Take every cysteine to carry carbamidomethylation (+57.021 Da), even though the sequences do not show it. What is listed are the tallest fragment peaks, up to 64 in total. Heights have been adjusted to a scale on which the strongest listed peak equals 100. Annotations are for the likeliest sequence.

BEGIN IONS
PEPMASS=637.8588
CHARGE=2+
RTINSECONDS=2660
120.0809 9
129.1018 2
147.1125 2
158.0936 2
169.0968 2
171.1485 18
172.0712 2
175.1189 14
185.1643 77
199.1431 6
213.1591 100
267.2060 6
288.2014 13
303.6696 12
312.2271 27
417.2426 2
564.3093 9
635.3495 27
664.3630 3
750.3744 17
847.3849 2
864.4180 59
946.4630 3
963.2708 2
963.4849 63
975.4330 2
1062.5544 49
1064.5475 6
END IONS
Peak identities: y1+ +R at 175.1189 | y2+ +L at 288.2014 | y3+ +E at 417.2426 | y4+ +F at 564.3093 | y5+ +A at 635.3495 | y6+ +D at 750.3744 | y7+ +N at 864.4180 | y8+ +V at 963.4849 | y9+ +V at 1062.5544 | b2+ +VL at 213.1591 | b3+ +V at 312.2271 | y1-NH3+ at 158.0936 | y7-NH3+ at 847.3849 | y8-NH3+ at 946.4630 | a2+ at 185.1643 | int(VV-CO) at 171.1485 | int(VV) at 199.1431 | immonium F at 120.0809
Peptide call: VLVVNDAFELR
Reliability: 0.99
Mods: none
Monoisotopic mass: 1273.7030 Da
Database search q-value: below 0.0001

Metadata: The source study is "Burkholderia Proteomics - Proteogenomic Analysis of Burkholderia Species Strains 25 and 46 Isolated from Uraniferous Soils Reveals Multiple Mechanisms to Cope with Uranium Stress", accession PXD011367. In terms of species, the sample is from Burkholderia sp. H5.7(2011). Sample conditions: strain: SRS-46; genome: SAMN08567954; material: cells; treatment: untreated (no uranium); dose: 0 µM uranium; time: 1 day; medium: 4 M medium with 0.04% yeast extract. Proteolysis: trypsin. Measurements were performed with Q Exactive as the instrument.